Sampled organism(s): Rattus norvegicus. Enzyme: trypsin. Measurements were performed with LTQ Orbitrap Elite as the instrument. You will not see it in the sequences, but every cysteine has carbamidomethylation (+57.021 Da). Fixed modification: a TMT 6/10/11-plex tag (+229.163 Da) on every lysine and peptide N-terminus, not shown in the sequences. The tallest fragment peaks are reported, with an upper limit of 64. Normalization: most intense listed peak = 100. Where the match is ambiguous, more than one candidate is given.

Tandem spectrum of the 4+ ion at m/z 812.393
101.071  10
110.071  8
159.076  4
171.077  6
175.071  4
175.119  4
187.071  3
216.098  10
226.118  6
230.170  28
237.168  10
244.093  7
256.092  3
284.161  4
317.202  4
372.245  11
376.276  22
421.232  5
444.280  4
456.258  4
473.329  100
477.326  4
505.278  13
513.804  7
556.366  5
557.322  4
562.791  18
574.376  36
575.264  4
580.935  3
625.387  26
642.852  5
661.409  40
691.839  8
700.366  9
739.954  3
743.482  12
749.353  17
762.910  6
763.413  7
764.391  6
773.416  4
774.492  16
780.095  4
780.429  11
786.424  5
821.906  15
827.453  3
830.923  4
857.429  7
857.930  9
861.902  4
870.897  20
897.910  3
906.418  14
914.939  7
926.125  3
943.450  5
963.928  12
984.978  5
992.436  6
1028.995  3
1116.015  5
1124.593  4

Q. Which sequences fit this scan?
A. {"SKS[+79.9663]PADSGNDQDANGTSSSQLSTPK": "fairly high"}

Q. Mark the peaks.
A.
- 376.276: y1
- 473.329: y2
- 237.168: y2(2+)
- 574.376: y3
- 661.409: y4
- 774.492: y5
- 317.202: b1
- 421.232: b3(2+)
- 505.278: b5(2+)
- 562.791: b6(2+)
- 691.839: b9(2+)
- 749.353: b10(2+)
- 870.897: b12(2+)
- 906.418: b13(2+)
- 556.366: y3-H2O
- 743.482: b3-H3PO4
- 372.245: b3-H3PO4(2+)
- 513.804: b6-H3PO4(2+)
- 557.322: b7-H3PO4(2+)
- 642.852: b9-H3PO4(2+)
- 700.366: b10-H3PO4(2+)
- 764.391: b11-H3PO4(2+)
- 821.906: b12-H3PO4(2+)
- 857.429: b13-H3PO4(2+)
- 897.910: b13-NH3(2+)
- 159.076: int(GT)
- 175.071: int(SS)
- 187.071: int(AD)
- 216.098: int(SQ)
- 244.093: int(DQ)
- 101.071: imm. Q
- 230.170: cleaved tag
- 857.930: b13-H3PO4(2+) isotope

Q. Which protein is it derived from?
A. Neuronal migration protein doublecortin (Dcx, Q9ESI7), residues 304 to 328.

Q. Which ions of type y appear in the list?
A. y1, y2, y3, y4 and y5.